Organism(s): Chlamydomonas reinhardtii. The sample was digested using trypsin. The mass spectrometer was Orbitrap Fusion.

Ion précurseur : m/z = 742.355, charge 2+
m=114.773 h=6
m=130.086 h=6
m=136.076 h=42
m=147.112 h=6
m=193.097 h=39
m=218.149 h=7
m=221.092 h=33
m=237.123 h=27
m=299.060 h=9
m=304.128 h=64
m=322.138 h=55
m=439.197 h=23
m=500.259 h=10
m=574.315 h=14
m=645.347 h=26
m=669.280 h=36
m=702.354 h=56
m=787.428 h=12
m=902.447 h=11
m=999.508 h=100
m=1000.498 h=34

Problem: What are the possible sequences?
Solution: GYTYPDAAAGADIAK (very high)

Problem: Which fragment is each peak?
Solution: y1-NH3 at 130.086 | immonium Y at 136.076 | y1 at 147.112 | a2 at 193.097 | y2 at 218.149 | b2 at 221.092 | b3-H2O at 304.128 | b3 at 322.138 | y11^2+ at 500.259 | y6 at 574.315 | y7 at 645.347 | y9 at 787.428 | y10 at 902.447 | y11 at 999.508

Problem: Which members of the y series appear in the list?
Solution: y1, y2, y6, y7, y9, y10 and y11.

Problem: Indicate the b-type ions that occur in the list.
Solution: b2 and b3.

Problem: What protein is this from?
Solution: Transmembrane copper transporter CTR1 (CTR1, Q4U0V9), residues 223 to 237.